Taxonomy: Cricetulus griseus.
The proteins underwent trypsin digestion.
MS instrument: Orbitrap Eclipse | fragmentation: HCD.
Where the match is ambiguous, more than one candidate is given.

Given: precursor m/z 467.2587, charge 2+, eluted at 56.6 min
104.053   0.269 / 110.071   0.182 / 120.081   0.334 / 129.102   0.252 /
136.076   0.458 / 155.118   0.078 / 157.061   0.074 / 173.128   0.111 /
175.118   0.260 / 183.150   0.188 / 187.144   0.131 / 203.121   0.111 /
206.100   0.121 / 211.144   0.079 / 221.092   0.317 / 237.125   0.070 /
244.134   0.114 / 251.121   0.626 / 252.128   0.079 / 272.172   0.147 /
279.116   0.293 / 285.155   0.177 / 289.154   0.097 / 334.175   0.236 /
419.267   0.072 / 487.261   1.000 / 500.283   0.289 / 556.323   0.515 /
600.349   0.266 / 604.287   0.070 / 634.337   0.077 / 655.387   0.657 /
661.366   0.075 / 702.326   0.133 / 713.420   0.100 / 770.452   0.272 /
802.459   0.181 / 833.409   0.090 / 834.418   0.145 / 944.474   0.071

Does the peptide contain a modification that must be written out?
No, none to report.

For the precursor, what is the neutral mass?
From (m/z − 1.00728) × 2 we get 932.503 Da.

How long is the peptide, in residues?
Residues: 8.

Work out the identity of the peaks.
immonium Y = 136.08, y1 = 175.12, b2 = 221.09, y4^2+ = 244.13, b3 = 334.18, y4 = 487.26, y5 = 600.35, y6 = 713.42, y7 = 770.45

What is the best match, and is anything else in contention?
YGLLPSQR - high, 99%